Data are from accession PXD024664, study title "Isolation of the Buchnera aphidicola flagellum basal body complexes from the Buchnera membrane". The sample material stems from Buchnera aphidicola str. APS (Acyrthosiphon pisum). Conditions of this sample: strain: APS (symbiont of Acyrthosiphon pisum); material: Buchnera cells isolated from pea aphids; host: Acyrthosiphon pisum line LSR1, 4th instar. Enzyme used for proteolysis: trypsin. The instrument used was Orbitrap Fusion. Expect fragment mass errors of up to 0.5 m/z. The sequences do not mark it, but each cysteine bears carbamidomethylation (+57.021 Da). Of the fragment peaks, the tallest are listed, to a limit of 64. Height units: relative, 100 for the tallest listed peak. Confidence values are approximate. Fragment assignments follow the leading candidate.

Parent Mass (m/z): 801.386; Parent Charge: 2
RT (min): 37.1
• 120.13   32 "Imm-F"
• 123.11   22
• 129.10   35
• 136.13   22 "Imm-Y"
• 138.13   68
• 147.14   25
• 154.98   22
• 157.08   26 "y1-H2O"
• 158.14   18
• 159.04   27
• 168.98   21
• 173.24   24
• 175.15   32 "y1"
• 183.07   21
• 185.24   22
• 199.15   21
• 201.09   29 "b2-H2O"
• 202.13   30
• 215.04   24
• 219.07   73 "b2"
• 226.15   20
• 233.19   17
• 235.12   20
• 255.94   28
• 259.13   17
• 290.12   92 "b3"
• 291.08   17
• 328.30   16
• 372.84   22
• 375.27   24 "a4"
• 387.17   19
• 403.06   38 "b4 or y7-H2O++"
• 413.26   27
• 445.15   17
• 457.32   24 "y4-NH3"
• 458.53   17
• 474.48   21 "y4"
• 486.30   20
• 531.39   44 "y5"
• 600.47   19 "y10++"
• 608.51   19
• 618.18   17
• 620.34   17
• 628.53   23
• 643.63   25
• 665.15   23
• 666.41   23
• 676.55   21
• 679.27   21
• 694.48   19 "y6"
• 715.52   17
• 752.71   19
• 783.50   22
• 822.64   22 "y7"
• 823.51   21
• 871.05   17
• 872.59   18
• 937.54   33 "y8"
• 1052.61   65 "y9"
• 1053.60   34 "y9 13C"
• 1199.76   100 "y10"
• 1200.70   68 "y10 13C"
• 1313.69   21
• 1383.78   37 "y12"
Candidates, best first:
#1 AM(ox)ALFDDQYGSIVR [confident]
Theoretical neutral mass: 1600.7555 Da
Matched intensity: 47%